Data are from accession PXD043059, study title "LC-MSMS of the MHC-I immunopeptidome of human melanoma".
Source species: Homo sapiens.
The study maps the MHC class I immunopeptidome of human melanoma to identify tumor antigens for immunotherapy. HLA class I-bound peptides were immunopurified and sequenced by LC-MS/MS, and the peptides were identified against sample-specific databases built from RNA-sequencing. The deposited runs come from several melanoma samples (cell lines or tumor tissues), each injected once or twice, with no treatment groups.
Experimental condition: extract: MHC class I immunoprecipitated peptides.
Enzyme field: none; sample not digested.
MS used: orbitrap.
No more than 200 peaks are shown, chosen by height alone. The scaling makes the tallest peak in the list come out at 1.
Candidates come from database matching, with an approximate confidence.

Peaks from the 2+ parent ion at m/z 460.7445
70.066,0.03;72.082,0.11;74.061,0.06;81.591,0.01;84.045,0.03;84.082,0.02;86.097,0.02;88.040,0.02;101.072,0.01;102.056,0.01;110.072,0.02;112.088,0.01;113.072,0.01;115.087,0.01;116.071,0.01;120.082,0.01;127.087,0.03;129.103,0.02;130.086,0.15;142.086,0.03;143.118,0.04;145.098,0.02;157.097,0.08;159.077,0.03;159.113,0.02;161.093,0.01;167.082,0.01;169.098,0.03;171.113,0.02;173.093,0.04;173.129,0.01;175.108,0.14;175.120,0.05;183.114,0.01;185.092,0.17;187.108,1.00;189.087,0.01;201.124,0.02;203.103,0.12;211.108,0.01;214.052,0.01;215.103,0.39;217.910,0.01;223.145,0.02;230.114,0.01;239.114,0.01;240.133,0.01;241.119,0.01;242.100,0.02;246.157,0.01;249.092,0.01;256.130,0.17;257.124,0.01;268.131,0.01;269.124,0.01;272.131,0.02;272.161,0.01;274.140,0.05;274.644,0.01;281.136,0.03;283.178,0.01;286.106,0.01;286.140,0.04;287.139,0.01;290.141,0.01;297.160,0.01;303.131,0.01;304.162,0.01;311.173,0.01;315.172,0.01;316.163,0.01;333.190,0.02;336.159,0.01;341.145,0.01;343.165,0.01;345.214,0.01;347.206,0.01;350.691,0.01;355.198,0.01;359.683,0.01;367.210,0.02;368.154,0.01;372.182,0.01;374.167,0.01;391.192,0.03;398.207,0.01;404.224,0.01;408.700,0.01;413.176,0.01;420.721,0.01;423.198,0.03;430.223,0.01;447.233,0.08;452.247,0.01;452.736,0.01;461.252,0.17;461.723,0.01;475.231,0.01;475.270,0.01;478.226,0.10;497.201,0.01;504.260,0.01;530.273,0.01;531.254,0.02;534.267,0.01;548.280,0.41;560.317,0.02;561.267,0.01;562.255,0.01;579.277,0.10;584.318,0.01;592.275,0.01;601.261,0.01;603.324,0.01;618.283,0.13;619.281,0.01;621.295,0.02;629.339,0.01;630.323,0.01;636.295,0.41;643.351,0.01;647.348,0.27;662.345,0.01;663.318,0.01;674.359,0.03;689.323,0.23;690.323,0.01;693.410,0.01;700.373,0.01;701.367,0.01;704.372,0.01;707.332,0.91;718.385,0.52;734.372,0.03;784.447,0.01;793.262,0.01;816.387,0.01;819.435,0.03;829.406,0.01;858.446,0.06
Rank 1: TTAVTNSAR
Reliability: firm
Lower-ranked matches: n/a
PTMs: none
Chemical formula: C36H65N13O15
Calculated mass: 919.4723 Da
Error: +2.3 ppm
Intensity explained: 32%
Bond coverage: 8 of 8
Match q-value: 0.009
Taxon: Homo sapiens
Fragment matches:
- 175.12: y1
- 246.16: y2
- 333.19: y3
- 447.23: y4
- 548.28: y5
- 647.35: y6
- 718.39: y7
- 819.44: y8
- 203.10: b2
- 274.14: b3
- 316.16: y3-NH3
- 530.27: y5-H2O
- 531.25: y5-NH3
- 629.34: y6-H2O
- 630.32: y6-NH3
- 700.37: y7-H2O
- 350.69: y7-H2O(2+)
- 185.09: b2-H2O
- 256.13: b3-H2O
- 355.20: b4-H2O
- 74.06: a1
- 175.11: a2
- 272.16: int TAV
- 303.13: int TNS
- 374.17: int TNSA
- 72.08: imm. V
- 112.09: imm. R-NH3